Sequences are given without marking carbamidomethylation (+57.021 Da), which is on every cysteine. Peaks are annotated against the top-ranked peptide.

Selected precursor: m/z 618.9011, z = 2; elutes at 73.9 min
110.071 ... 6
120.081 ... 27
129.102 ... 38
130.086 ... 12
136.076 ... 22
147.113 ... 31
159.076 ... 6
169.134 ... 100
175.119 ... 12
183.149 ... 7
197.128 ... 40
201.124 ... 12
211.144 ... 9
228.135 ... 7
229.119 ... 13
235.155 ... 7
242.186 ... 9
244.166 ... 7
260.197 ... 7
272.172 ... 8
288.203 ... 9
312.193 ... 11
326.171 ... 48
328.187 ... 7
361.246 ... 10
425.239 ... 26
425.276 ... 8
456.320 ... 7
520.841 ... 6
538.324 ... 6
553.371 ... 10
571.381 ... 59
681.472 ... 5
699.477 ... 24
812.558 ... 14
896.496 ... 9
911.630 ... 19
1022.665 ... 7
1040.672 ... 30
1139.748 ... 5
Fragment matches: y1+ +K = 147.113, y2+ +L = 260.197, y3+ +T = 361.246, y5+ +PI = 571.381, y6+ +K = 699.477, y7+ +I = 812.558, y8+ +V = 911.630, y8++ = 456.320, y9+ +E = 1040.672, y9++ = 520.841, y10+ +V = 1139.748, b2+ +PV = 197.128, b3+ +E = 326.171, b4+ +V = 425.239, b5+ +I = 538.324, y1-H2O+ = 129.102, y1-NH3+ = 130.086, y2-H2O+ = 242.186, y5-H2O+ = 553.371, y6-H2O+ = 681.472, y9-H2O+ = 1022.665, a2+ = 169.134, int. PI-CO = 183.149, int. VE-CO = 201.124, int. PI = 211.144, int. VE = 229.119, int. PIT = 312.193, int. VEV = 328.187, int. PITL = 425.276
ID: PVEVIKPITLK (0.99)
Modified residues: none; Formula: C59H105N13O15; Calculated monoisotopic mass: 1235.7853 Da; Matched intensity: 83%; Backbone bonds with an ion: 9 of 10; Source protein: Plexin-A4 (PLXNA4, Q9HCM2); Position in protein: 713-723; Precursor neutral mass: 1235.788 Da; Order not shown by the fragments: P7-I8

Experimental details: Sampled organism(s): Homo sapiens. Conditions of this sample: clinical group: histologically normal; time: adult; material: frontal cortex; extract: basic reversed-phase peptide fractionation; method: basic reversed-phase fractionation, LTQ Orbitrap Elite; fraction: 10. The peptide ions were fragmented by HCD.